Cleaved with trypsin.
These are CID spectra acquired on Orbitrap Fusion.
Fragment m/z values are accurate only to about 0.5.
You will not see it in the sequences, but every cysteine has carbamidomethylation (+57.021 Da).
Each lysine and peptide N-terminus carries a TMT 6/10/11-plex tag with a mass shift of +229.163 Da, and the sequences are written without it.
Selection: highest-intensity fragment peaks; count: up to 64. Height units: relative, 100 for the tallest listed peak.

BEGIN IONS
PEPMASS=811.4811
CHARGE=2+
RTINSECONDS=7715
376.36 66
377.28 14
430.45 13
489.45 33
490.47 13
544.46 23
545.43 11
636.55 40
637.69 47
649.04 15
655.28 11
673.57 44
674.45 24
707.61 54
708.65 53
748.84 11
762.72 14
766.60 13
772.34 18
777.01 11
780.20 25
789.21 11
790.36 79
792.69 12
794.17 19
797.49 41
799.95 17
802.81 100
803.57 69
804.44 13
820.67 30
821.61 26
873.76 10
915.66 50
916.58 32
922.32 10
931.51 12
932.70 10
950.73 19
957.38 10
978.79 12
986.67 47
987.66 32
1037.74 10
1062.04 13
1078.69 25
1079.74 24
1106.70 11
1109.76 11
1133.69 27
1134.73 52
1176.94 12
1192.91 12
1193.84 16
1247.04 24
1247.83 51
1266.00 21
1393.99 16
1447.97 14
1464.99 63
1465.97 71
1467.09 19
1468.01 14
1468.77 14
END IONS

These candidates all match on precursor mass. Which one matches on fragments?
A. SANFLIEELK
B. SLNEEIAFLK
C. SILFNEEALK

The answer is SLNEEIAFLK, option B. The counts of b and y ions that match are 7 for A, 15 for B and 9 for C.

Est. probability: 99%
Assignments:
376.36: y1
377.28: y1 13C
430.45: b2
489.45: y2
490.47: y2 13C
544.46: b3
545.43: b3 13C
636.55: y3
673.57: b4
674.45: b4 13C
707.61: y4
802.81: prec-H2O²⁺
820.67: y5
915.66: b6
916.58: b6 13C
986.67: b7
987.66: b7 13C
1078.69: y7
1133.69: b8
1192.91: y8